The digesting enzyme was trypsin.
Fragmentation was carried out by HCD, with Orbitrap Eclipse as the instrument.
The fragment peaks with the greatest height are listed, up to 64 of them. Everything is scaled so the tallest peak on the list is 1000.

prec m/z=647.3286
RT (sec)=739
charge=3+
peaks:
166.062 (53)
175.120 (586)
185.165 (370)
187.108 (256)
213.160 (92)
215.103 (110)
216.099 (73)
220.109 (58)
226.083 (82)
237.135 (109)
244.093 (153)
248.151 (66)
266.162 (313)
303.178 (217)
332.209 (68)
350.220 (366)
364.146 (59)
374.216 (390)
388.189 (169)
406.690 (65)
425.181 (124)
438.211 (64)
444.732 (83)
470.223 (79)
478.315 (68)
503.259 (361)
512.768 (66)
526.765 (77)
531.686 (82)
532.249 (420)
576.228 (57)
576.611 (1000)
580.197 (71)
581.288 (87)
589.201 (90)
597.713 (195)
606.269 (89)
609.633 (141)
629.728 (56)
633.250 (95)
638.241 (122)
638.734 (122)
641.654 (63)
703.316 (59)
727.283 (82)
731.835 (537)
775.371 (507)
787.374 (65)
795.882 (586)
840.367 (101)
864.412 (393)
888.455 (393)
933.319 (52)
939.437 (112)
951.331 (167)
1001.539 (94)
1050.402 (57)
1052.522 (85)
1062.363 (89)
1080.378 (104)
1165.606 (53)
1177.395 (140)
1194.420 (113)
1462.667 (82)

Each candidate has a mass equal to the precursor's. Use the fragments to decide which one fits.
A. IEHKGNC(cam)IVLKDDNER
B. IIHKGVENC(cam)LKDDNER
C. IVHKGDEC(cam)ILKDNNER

IVHKGDEC(cam)ILKDNNER (C).

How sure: confident
Peak annotations: 175.12 y1 | 185.17 a2 | 213.16 b2 | 216.10 int NE-CO | 226.08 int NE-H2O | 237.14 int VH | 244.09 int NE | 266.16 int HK | 332.21 b3-H2O | 350.22 b3 | 388.19 y6 2+ | 438.21 int HKGD | 444.73 y7 2+ | 470.22 b8 2+ | 478.32 b4 | 526.77 b9 2+ | 532.25 y4 | 576.61 y14 3+ | 581.29 y9 2+ | 609.63 y15 3+ | 641.65 parent-NH3 3+ | 731.84 y12 2+ | 775.37 y6 | 787.37 y13-NH3 2+ | 795.88 y13 2+ | 864.41 y14 2+ | 888.46 y7 | 939.44 b8 | 1001.54 y8 | 1052.52 b9 | 1165.61 b10 | 1462.67 y12